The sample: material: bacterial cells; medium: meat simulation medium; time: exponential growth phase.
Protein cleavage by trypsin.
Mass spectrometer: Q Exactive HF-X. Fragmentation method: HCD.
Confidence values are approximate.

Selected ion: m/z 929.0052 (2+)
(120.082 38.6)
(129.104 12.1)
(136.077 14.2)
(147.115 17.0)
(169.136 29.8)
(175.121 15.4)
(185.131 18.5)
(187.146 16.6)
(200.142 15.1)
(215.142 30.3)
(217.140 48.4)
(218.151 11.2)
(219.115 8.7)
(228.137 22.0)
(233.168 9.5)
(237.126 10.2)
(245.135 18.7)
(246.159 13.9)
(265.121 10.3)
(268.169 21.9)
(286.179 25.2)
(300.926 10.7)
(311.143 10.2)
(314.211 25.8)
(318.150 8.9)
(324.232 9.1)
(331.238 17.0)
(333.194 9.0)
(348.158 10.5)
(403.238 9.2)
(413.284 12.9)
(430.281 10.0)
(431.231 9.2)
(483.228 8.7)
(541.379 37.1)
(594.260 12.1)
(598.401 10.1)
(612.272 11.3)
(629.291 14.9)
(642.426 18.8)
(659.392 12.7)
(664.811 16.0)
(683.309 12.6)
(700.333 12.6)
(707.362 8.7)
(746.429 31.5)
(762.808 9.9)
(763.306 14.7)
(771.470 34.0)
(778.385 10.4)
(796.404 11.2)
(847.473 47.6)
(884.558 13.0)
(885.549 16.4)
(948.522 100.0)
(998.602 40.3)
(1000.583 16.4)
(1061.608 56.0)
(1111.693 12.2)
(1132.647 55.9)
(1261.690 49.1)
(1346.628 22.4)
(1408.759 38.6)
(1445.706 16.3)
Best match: IATYFEALTTSTQALAR
Confidence in the match: 99%
PTMs: none
Error: +15.0 ppm
Share of listed intensity explained: 51%
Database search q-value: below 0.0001
Protein's organism: Leuconostoc gelidum
Measured neutral mass: 1855.996 Da
Order taken from the database: I1-A2, T12-Q13, A14-L15
Annotated peaks:
y_1+ 175.121
y_2+ 246.159
y_4+ 430.281
y_6+ 659.392
y_7+ 746.429
y_8+ 847.473
y_9+ 948.522
y_10+ 1061.608
y_11+ 1132.647
y_12+ 1261.690
y_13+ 1408.759
b_2+ 185.131
b_3+ 286.179
b_7+ 796.404
b_3-H2O+ 268.169
b_4-H2O+ 431.231
b_7-H2O+ 778.385
internal-LT-CO 187.146
internal-LT 215.142
internal-TY-CO 237.126
internal-TY 265.121
internal-YF 311.143
internal-FEA 348.158
internal-ATYF 483.228
imm F 120.082
imm Y 136.077
Likely interfering peptide: IMSSAMHFM[+15.9949]DQNDFINIETPILAK (3+), giving y_1+ 147.115, y_2+ 218.151, b_2+ 245.135, y_3+ 331.238, y_5+ 541.379, y_6+ 642.426, y_7+ 771.470, y_8+ 884.558, y_9+ 998.602, y_10+ 1111.693